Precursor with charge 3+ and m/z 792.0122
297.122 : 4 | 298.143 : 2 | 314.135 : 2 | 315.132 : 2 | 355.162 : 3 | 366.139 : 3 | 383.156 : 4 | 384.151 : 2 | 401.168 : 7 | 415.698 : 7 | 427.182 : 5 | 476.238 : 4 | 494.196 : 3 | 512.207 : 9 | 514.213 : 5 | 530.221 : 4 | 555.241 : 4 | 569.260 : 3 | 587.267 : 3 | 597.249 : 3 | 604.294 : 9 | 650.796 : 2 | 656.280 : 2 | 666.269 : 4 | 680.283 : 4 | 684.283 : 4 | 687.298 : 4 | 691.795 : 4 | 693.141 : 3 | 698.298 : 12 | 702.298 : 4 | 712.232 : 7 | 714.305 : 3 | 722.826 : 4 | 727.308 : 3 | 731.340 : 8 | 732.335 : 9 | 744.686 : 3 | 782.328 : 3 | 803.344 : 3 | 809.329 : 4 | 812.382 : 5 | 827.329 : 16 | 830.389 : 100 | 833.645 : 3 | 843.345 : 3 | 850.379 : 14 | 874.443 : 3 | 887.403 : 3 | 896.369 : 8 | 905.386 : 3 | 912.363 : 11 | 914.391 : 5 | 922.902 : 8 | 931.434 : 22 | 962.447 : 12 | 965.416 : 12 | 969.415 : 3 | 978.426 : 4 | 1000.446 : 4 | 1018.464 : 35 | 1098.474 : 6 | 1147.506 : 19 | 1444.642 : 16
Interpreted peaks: y7 at 830.389 | y9 at 1018.464 | y8 at 931.434 | y10 at 1147.506 | y13 at 1444.642 | b9-H2O at 912.363 | b5-H2O at 512.207 | y5 at 604.294 | y17^2 at 922.902 | y7^2 at 415.698 | int. PSES at 401.168 | b11 at 1098.474 | y7-H2O at 812.382 | int. PAEE at 427.182 | int. PAEES at 514.213 | y17-NH3^2 at 914.391 | y9-H2O at 1000.446 | y19^3 at 687.298 | b5 at 530.221 | y4 at 476.238 | b3-H2O at 297.122 | int. PEQAEE at 684.283 | y18-NH3^2 at 978.426 | int. PEQAE at 555.241 | y13^2 at 722.826 | int. PEQ at 355.162 | b8 at 843.345 | int. PSESPA at 569.260 | b7 at 714.305 | y5-NH3 at 587.267 | b3 at 315.132 | int. PSE at 314.135 | b4-H2O at 384.151
Peptide matches:
  ENASQPSESPAEESTPEQAEEK, probability 0.99
Theoretical neutral mass: 2373.0092 Da
Explained intensity: 66%
Precursor neutral mass: 2373.015 Da

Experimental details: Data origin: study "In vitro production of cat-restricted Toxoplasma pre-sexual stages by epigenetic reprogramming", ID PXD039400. Species in the dataset: Homo sapiens and Toxoplasma gondii RH. The sample: strain: RH AP2XII-1 mAID / AP2XI-2 mAID; material: infected human foreskin fibroblast cells; genotype: AP2XII-1 and AP2XI-2 conditional double knockdown (auxin-inducible degron); treatment: indole-3-acetic acid (AP2 depletion); time: 48 h; medium: DMEM with 10% fetal bovine serum. For digestion, trypsin was used. Note that the instrument was Q Exactive HF.